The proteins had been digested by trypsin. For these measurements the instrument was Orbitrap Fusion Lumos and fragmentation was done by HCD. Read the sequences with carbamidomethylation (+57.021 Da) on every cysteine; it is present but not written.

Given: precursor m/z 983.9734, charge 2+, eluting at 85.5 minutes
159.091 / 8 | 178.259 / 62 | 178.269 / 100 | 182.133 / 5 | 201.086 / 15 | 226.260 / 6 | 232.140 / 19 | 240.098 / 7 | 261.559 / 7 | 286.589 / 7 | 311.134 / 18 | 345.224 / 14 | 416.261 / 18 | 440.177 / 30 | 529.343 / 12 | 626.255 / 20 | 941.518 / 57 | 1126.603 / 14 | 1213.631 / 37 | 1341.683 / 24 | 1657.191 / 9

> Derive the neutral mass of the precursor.
A neutral mass of 1965.932 Da follows from (m/z − 1.00728) × 2.

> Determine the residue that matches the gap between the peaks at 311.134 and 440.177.
The residue matching the gap of 129.043 is glutamate (E), residue mass 129.043.

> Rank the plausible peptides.
[Gln->pyro-Glu]-QQAEWQSGQPWELALGR
How sure: 0.99
Competing matches: n/a

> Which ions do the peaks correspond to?
Imm-W 159.09, int AE 201.09, y2+ 232.14, b2+ 240.10, b3+ 311.13, y3+ 345.22, y4+ 416.26, b4+ 440.18, y5+ 529.34, b5+ 626.26, y8+ 941.52, y10+ 1126.60, y11+ 1213.63, y12+ 1341.68

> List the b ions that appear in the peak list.
b2, b3, b4 and b5.